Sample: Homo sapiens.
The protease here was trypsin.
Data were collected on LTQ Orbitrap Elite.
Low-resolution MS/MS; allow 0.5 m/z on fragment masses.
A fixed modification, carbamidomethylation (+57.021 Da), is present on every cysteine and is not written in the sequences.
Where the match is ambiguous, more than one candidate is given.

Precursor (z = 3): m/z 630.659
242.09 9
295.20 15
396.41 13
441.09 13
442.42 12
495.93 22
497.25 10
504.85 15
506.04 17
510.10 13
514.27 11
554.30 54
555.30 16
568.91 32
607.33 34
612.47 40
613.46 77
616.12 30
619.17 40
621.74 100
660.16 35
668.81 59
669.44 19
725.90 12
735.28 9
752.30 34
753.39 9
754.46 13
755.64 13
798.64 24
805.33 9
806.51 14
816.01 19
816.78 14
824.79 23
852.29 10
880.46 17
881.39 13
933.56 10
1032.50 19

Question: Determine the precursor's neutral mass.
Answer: The neutral mass is 1888.955 Da, from (m/z − 1.00728) × 3.

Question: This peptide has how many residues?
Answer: It has 17 residues.

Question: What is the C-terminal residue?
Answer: K, lysine.

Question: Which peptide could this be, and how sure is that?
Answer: LQQALAEQQQQNNTSGK(+4)
Match probability: 99%

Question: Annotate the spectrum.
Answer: y3 = 295.20 | y7 = 752.30 | y8 = 880.46 | y9++ = 504.85 | y10++ = 568.91 | y12++ = 668.81 | y15++ = 824.79 | b2 = 242.09 | b5 = 554.30 | b7 = 754.46 | b9++ = 506.04 | b14++ = 798.64 | y7-NH3 = 735.28 | y9-H2O++ = 495.93 | y15-H2O++ = 816.01 | b6-H2O = 607.33 | b4 or y8++ = 441.09 | b5 isotope = 555.30 | y7 isotope = 753.39

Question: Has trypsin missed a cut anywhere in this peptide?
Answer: Missed cleavages: none.

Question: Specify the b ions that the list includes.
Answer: b2, b5, b7, b9 and b14.

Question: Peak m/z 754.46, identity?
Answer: At m/z 754.46: b7, corresponding to the first 7 residues (LQQALAE), charge 1+.

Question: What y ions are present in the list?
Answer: y3, y7, y8, y9, y10, y12 and y15.